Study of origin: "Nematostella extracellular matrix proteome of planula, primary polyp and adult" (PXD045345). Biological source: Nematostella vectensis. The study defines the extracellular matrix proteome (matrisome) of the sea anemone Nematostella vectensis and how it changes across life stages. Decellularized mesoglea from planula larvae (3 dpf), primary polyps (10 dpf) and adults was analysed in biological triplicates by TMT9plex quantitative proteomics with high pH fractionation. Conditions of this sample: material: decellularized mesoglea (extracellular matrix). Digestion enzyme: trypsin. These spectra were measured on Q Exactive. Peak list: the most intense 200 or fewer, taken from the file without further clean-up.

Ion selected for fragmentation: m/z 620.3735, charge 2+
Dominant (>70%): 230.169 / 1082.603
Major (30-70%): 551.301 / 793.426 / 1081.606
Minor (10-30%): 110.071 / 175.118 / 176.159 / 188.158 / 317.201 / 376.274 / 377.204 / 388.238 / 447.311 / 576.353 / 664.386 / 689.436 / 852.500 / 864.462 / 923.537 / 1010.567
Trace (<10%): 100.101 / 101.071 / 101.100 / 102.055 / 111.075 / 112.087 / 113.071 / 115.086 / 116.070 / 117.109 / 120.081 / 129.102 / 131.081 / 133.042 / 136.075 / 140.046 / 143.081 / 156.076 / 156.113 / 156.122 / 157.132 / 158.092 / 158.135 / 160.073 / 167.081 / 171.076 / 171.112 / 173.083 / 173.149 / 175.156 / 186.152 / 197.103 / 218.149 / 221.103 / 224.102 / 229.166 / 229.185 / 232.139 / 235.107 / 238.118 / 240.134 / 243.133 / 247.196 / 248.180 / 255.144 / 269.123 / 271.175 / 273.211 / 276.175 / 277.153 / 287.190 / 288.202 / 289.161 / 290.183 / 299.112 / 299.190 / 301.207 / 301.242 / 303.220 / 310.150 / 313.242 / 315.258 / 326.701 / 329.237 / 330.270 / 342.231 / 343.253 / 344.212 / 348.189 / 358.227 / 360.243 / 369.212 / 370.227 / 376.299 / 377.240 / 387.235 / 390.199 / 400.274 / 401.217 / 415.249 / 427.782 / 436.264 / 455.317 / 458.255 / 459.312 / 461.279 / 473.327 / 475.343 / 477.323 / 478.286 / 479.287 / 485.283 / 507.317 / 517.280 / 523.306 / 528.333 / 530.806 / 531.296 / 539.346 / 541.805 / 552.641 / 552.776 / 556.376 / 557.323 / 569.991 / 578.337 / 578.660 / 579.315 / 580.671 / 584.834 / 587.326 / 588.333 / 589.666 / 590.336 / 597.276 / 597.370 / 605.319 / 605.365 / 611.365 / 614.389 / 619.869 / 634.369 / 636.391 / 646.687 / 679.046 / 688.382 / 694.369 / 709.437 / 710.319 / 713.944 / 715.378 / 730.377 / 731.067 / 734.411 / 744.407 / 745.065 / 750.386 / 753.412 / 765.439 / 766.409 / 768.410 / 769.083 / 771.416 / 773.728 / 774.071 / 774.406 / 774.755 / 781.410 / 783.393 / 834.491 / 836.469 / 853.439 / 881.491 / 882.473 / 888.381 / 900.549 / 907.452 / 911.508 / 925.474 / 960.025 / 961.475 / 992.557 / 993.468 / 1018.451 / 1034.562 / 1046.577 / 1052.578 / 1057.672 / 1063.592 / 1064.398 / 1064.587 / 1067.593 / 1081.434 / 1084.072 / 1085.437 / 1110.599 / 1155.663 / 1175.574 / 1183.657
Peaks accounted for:
102.055	imm(E)
136.075	imm(Y)
230.169	intact tag
317.201	b1
348.189	int AYL
360.243	a2
370.227	b2-H2O
376.274	y1
388.238	b2
447.311	y2
523.306	a3
551.301	b3
576.353	y3
611.365	parent-H2O++
636.391	a4
664.386	b4
689.436	y4
793.426	b5
834.491	y5-H2O
836.469	a6
852.500	y5
864.462	b6
923.537	y6
Candidates, best first:
1. [+229.1629]-SAYLEAK[+229.1629]: 0.99
Formula: C51[13C]8H96N10[15N]2O16; Calculated mass: 1238.7276 Da; Precursor error: +3.9 ppm; Intensity explained: 46%; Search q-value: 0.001; Source protein: Uncharacterized protein (NEMVEDRAFT_v1g245085, A7SGB2); Location: 1060-1066; Organism: Nematostella vectensis; Measured neutral mass: 1238.732 Da; Stretches of unproven order: none